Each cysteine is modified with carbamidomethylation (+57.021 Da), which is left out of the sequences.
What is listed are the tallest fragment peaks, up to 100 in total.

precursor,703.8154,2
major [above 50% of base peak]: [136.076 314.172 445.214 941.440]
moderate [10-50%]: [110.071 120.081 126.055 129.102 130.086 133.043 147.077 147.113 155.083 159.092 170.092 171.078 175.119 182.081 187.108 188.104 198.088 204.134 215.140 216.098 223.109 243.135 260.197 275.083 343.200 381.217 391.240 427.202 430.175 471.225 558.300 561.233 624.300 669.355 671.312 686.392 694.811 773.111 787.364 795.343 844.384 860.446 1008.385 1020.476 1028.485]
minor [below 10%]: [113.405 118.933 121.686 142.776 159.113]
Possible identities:
1) QSYSPGYQDFSK - almost certain, 99%
Modified residues: none
Mass error: +0.9 ppm
Intensity explained: 41%
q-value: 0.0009
Order not fixed by the main ion series: Q1-S2, Y3-S4, Q8-D9, F10-S11
Annotated peaks:
  136.076 immonium Y
  941.440 y8
  147.113 y1
  129.102 y1-H2O
  216.098 b2
  844.384 y7
  694.811 prec-H2O++
  471.225 y8++
  198.088 b2-H2O
  130.086 y1-NH3
  561.233 internal PGYQD
  381.217 y3
  787.364 y6
  624.300 y5
  120.081 immonium F
  188.104 a2

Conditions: Source species: Homo sapiens. Conditions of this sample: material: BCL6 immunocomplex gel band; extract: BCL6 immunoprecipitation, in-gel trypsin digest; treatment: bait: BCL6. The peptides result from digestion with trypsin. Fragment spectra were generated by HCD and measured on Orbitrap Fusion Lumos.